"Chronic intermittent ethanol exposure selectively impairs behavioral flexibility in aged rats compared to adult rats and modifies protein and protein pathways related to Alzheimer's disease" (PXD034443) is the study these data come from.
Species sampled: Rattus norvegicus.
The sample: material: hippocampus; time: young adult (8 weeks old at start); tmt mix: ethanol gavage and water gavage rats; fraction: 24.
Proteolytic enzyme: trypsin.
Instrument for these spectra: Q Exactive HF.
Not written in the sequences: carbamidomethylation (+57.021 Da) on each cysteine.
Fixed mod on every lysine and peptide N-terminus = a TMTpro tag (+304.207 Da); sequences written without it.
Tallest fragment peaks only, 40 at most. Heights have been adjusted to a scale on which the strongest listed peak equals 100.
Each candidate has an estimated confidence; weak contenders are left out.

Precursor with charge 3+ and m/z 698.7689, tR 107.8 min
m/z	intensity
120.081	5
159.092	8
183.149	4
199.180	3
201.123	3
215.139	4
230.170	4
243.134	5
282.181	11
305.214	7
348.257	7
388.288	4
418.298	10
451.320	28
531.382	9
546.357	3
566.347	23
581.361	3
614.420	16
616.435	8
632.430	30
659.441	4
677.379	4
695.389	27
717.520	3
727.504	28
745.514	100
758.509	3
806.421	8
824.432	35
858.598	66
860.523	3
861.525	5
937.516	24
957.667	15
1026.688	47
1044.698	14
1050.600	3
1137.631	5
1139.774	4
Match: LITLIVSIIEEDK, 99%
Cleavages seen: 12 of 12
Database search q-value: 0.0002
Neutral mass: 2093.285 Da
Matched peaks: internal SI at 201.12; internal IT at 215.14; internal IE at 243.13; tag ion at 305.21; b1 at 418.30; y1 at 451.32; b2 at 531.38; y2 at 566.35; b3-H2O at 614.42; b3 at 632.43; y3-H2O at 677.38; y3 at 695.39; a4 at 717.52; b4-H2O at 727.50; b4 at 745.51; y4-H2O at 806.42; y4 at 824.43; b5 at 858.60; y5 at 937.52; b6 at 957.67; b7-H2O at 1026.69; b7 at 1044.70; y6 at 1050.60; y7 at 1137.63; b8-H2O at 1139.77